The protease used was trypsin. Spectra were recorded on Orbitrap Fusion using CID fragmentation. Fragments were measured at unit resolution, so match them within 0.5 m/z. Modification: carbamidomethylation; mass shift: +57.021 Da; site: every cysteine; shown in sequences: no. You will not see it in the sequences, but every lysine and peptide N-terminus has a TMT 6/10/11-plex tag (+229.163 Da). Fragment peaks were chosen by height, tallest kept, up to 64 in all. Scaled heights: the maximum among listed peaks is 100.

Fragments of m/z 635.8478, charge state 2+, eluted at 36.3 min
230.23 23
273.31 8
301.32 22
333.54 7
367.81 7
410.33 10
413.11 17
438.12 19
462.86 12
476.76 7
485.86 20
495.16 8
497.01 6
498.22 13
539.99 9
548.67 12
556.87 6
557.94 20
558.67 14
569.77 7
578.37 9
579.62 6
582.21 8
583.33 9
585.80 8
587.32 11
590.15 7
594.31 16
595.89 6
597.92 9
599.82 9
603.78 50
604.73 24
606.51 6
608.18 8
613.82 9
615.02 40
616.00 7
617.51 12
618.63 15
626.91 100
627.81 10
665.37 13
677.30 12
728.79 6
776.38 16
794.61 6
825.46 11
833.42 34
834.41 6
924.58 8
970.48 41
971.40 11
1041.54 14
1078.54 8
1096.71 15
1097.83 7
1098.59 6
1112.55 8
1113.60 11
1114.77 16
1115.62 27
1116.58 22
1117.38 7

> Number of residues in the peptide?
Peptide length = 10 residues.

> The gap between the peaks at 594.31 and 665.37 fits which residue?
gap=71.06; residue=alanine (A); residue mass=71.04

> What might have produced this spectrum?
* AHGVACVATR | near certain

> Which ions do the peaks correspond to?
626.91 [precursor-H2O++] | 970.48 [y(9)+] | 833.42 [y(8)+] | 301.32 [b(1)+] | 485.86 [y(9)++] | 438.12 [b(2)+] | 776.38 [y(7)+] | 594.31 [b(4)+] | 498.22 [b(8)++] | 665.37 [b(5)+] | 677.30 [y(6)+] | 462.86 [b(7)++] | 825.46 [b(6)+] | 971.40 [y(9)+ isotope] | 410.33 [a(2)+] | 273.31 [a(1)+] | 924.58 [b(7)+] | 1078.54 [b(9)-H2O+] | 495.16 [b(3)+] | 476.76 [y(9)-H2O++] | 834.41 [y(8)+ isotope]

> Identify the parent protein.
Conserved oligomeric Golgi complex subunit 1 (COG1) (PAPYR_441, A0ABQ8V0K5), residues 920 to 929.

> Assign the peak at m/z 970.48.
For m/z 970.48, the assignment is y(9)+: the last 9 residues (HGVACVATR), charge 1+.

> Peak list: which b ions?
b1, b2, b3, b4, b5, b6, b7 and b8.